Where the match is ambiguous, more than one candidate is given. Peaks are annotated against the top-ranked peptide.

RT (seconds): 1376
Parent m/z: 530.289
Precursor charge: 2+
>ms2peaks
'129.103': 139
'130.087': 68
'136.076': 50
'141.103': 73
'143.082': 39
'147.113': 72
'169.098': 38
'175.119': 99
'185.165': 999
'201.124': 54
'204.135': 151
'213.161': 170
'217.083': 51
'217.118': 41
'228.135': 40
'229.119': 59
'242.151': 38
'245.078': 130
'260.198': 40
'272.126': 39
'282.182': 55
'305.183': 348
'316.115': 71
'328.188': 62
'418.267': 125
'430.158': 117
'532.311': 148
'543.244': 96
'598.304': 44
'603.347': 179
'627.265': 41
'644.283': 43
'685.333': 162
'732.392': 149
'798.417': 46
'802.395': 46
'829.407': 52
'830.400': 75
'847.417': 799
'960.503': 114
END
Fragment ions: nothing assigned
Ranking: no reliable match

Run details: The sample was prepared from Homo sapiens. Conditions of this sample: material: lens fiber cells; extract: urea-insoluble fraction. Proteins were proteolysed with trypsin. Instrument = Q Exactive; fragmentation = HCD.